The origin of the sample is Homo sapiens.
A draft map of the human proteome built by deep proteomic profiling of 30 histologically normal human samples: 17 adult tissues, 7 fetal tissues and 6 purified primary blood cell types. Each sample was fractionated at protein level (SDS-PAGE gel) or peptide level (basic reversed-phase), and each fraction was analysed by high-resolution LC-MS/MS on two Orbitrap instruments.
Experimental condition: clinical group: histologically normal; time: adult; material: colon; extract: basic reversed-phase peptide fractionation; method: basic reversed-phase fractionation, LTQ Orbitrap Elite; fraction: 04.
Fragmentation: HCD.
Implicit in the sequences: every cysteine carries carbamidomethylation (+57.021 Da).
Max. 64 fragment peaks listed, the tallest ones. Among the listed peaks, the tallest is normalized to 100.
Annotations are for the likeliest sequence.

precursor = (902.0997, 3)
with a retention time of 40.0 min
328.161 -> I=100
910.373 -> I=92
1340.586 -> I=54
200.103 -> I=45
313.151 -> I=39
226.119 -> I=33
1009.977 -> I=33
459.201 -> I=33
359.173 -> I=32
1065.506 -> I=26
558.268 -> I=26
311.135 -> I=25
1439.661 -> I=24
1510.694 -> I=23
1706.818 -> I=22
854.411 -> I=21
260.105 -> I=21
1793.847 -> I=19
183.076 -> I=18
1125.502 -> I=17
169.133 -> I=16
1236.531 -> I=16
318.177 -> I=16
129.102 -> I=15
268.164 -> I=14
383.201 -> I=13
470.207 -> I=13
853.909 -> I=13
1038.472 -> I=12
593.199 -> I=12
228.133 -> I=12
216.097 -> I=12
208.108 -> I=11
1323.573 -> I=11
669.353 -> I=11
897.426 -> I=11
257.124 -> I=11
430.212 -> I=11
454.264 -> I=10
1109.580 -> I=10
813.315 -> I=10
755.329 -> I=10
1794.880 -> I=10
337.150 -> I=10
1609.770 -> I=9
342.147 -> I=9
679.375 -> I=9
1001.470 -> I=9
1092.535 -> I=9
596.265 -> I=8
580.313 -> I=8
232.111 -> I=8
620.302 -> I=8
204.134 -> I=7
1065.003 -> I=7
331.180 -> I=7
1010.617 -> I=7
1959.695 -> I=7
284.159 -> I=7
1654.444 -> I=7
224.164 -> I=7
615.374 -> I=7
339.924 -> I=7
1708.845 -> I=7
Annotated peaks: y(2) at 204.13 | y(3) at 318.18 | y(5) at 596.27 | y(7) at 813.32 | y(8) at 910.37 | y(9) at 1038.47 | y(10) at 1125.50 | y(12) at 1340.59 | y(13) at 1439.66 | y(14) at 1510.69 | y(15) at 1609.77 | y(16) at 1706.82 | y(16)²⁺ at 853.91 | y(17) at 1793.85 | y(17)²⁺ at 897.43 | y(19)²⁺ at 1009.98 | b(2) at 200.10 | b(3) at 328.16 | b(4) at 459.20 | b(5) at 558.27 | y(1)-H2O at 129.10 | y(11)-NH3 at 1236.53 | y(12)-NH3 at 1323.57 | y(19)-NH3²⁺ at 1001.47 | y(20)-H2O²⁺ at 1065.00 | y(20)-NH3²⁺ at 1065.51 | b(2)-NH3 at 183.08 | b(3)-NH3 at 311.14 | int QS at 216.10 | int QP at 226.12 | int VQ at 228.13 | int QM-CO at 232.11 | int QQ at 257.12 | int QM at 260.11 | int PVA at 268.16 | int SPV at 284.16 | int PQS at 313.15 | int QMV at 359.17 | int PVAVS at 454.26 | int PGCYD at 593.20 | y(16)²⁺ iso1 at 854.41
Call: AQQMVQPQSPVAVSQSKPGCYDNGK - confident
Modified residues: only the fixed ones; Theoretical neutral mass: 2703.2745 Da; Precursor error: +1.0 ppm; Intensity explained: 81%; Bonds covered: 18 of 24; Source protein: Fibronectin (FN1, P02751); Residues: 33-57; Residues whose order the peaks leave open: A1-Q2, P7-Q8, S14-Q15, G19-C20, Y21-D22, G24-K25